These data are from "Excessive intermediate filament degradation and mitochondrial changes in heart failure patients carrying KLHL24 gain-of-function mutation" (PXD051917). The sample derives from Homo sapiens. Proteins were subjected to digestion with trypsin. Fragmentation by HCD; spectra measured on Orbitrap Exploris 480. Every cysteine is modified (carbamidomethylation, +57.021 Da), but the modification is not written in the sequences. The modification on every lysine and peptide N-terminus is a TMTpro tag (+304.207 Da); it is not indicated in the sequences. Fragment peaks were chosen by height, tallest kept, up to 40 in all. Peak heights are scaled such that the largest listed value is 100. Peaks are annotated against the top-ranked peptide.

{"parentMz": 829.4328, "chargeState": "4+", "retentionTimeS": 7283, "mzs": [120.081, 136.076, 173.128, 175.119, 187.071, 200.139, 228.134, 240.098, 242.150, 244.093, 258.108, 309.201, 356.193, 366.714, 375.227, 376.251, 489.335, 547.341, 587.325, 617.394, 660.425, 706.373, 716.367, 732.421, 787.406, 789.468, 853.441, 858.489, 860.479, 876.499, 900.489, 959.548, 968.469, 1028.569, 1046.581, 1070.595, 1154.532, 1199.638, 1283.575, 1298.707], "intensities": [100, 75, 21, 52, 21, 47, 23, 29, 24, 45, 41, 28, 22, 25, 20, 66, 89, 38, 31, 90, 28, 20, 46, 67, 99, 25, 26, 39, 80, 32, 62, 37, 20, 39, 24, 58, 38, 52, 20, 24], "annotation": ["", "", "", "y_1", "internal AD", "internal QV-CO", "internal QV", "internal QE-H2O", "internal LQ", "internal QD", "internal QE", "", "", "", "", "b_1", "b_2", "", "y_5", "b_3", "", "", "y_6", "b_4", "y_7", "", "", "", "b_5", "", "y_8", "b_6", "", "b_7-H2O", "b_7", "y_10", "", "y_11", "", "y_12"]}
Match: ALQDQVSIQSADAQEQVEGLLAENNALR (confidence 99%)
Elemental formula: C133[13C]7H233N39[15N]2O51
Monoisotopic mass: 3313.7075 Da
Precursor error: -1.6 ppm
Backbone bonds with an ion: 15 of 27
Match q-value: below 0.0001
From protein: GRIP1-associated protein 1 (GRIPAP1, Q4V328)
Residues: 312-339
Order not shown by the fragments: I8-Q16, G19-L20, N24-L27